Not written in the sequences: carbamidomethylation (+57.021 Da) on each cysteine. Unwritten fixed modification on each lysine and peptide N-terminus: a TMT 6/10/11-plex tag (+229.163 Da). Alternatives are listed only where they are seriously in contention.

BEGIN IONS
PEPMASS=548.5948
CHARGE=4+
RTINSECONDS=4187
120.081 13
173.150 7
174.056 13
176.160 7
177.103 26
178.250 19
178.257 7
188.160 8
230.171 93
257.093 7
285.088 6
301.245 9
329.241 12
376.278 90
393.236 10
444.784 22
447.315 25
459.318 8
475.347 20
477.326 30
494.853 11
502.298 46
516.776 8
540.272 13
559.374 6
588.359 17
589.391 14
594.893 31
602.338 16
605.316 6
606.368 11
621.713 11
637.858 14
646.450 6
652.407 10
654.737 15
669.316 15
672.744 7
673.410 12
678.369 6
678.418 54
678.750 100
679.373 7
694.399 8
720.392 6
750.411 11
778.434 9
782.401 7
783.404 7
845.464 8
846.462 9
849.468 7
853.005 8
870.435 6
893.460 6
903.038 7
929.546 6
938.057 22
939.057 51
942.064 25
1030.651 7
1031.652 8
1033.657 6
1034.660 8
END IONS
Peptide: VSKDDAEAIKAK
Estimated confidence: 0.99
Mods: only the fixed ones
Chemical formula: C86[13C]16H175N19[15N]4O28
Theoretical neutral mass: 2190.3395 Da
Mass error: +4.8 ppm
Intensity explained: 37%
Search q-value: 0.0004
Neutral mass: 2190.350 Da
Peak annotations: cleaved tag = 230.171, a1 = 301.245, b1 = 329.241, y1 = 376.278, b4(2+) = 444.784, y2 = 447.315, y5(2+) = 494.853, b5(2+) = 502.298, y6(2+) = 559.374, y7(2+) = 594.893, b7(2+) = 602.338, y11(3+) = 621.713, b8(2+) = 637.858, y8(2+) = 652.407, b9(2+) = 694.399

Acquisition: Sampled organism(s): Desulfitobacterium hafniense DCB-2. Sample details: strain: DCB-2; material: cells; extract: OFF-Gel peptide fraction; fraction: 06. The protein sample was treated with trypsin for digestion. Spectra were recorded on Orbitrap Fusion Lumos using HCD fragmentation.